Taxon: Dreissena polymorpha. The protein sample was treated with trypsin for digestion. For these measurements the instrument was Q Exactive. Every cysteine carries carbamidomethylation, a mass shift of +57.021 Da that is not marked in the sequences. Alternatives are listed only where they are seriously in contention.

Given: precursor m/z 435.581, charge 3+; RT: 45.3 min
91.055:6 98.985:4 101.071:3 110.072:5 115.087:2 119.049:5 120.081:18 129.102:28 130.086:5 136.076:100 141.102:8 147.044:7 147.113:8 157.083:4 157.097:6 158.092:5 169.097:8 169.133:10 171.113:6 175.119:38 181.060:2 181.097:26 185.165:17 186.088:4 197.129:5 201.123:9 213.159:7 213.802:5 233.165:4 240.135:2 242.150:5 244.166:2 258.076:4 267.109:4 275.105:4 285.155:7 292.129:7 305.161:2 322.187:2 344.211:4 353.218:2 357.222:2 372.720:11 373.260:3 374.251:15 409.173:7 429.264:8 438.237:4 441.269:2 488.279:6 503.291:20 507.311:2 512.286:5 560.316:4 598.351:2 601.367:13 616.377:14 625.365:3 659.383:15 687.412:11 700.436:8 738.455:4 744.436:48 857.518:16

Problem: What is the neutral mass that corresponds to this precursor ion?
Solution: Using (m/z − 1.00728) × 3, the mass is 1303.721 Da.

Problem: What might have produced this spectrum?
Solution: YQGVIGALEAKR (near certain)

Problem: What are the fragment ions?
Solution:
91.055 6 n/a
98.985 4 n/a
101.071 3 imm(Q)
110.072 5 n/a
115.087 2 n/a
119.049 5 n/a
120.081 18 n/a
129.102 28 internal GV-CO
130.086 5 n/a
136.076 100 imm(Y)
141.102 8 n/a
147.044 7 n/a
147.113 8 n/a
157.083 4 n/a
157.097 6 internal GV
158.092 5 y1-NH3
169.097 8 n/a
169.133 10 n/a
171.113 6 internal IG
175.119 38 y1
181.060 2 n/a
181.097 26 n/a
185.165 17 internal VI-CO
186.088 4 internal QG
197.129 5 n/a
201.123 9 n/a
213.159 7 internal VI
213.802 5 n/a
233.165 4 n/a
240.135 2 n/a
242.150 5 internal IGA
244.166 2 n/a
258.076 4 n/a
267.109 4 n/a
275.105 4 b2-NH3
285.155 7 internal QGV
292.129 7 b2
305.161 2 n/a
322.187 2 n/a
344.211 4 y6^2
353.218 2 n/a
357.222 2 y3-NH3
372.720 11 y7^2
373.260 3 n/a
374.251 15 y3
409.173 7 n/a
429.264 8 y8^2
438.237 4 n/a
441.269 2 n/a
488.279 6 n/a
503.291 20 y4
507.311 2 y10^2
512.286 5 n/a
560.316 4 n/a
598.351 2 n/a
601.367 13 n/a
616.377 14 y5
625.365 3 n/a
659.383 15 n/a
687.412 11 y6
700.436 8 n/a
738.455 4 n/a
744.436 48 y7
857.518 16 y8

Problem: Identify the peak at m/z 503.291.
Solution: Ion y4 is the peak at m/z 503.291: the last 4 residues (EAKR), charge 1+.